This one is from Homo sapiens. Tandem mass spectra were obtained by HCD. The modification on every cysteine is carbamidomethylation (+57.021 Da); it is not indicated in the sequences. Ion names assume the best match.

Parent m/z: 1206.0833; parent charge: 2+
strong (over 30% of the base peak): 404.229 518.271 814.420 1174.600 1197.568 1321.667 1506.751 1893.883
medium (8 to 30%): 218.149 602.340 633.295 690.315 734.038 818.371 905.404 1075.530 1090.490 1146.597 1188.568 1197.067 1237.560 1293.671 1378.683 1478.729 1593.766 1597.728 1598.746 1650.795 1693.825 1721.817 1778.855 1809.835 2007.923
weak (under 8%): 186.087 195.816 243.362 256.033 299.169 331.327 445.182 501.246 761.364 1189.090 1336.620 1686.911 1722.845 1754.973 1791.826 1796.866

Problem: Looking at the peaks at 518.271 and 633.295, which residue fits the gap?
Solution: The two peaks differ by 115.024; this matches asparagine (N) with deamidation, residue mass 115.027.

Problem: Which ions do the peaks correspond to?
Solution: {"186.087": "b2", "218.149": "y2", "299.169": "b3", "404.229": "y3", "501.246": "y4-NH3", "518.271": "y4", "602.340": "b5", "633.295": "y5", "690.315": "y6", "761.364": "y7", "814.420": "b7", "818.371": "y8", "905.404": "y9", "1075.530": "b9", "1090.490": "y11", "1146.597": "a10", "1174.600": "b10", "1197.067": "precursor-H2O++", "1197.568": "precursor-NH3++", "1237.560": "y12", "1293.671": "a11", "1321.667": "b11", "1336.620": "y13", "1378.683": "b12", "1506.751": "b13", "1593.766": "b14", "1597.728": "y15", "1650.795": "b15", "1721.817": "b16", "1778.855": "b17", "1791.826": "y17-H2O", "1809.835": "y17", "1893.883": "b18", "2007.923": "b19"}

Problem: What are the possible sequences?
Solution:
1) GQIFRPDNFVFGQSGAGN[Deamidated]NWAK (highly likely)